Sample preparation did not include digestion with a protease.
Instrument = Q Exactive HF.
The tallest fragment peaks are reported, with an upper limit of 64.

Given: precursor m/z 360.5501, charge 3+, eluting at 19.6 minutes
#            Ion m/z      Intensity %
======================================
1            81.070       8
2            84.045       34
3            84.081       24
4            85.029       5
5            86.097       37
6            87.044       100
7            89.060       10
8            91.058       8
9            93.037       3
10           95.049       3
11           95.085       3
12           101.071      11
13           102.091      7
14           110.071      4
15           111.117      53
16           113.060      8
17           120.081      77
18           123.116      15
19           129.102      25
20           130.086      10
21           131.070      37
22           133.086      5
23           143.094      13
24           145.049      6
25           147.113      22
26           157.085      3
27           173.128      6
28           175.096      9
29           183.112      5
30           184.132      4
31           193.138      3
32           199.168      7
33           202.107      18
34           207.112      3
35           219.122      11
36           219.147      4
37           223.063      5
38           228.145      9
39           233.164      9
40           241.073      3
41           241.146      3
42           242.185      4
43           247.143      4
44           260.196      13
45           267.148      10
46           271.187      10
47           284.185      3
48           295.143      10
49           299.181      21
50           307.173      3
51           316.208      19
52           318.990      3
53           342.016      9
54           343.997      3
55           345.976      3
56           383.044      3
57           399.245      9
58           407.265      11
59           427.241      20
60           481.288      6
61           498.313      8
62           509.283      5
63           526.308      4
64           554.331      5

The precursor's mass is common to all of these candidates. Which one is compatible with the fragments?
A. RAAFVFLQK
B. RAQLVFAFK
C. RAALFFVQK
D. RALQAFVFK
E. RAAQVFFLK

E. b and y ions with a match: 3 for A, 3 for B, 3 for C, 2 for D and 8 for E.

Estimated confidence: 0.99
Interpreted peaks: 84.05 Imm-Q-NH3 | 84.08 Imm-K-NH3 | 86.10 Imm-L/I | 101.07 Imm-Q | 120.08 Imm-F | 129.10 y1-H2O | 130.09 y1-NH3 | 147.11 y1 | 228.15 b2 | 242.19 y2-H2O | 260.20 y2 | 271.19 a3 | 299.18 b3 | 399.25 a4 | 407.27 y3 | 427.24 b4 | 498.31 a5 | 509.28 b5-NH3 | 526.31 b5 | 554.33 y4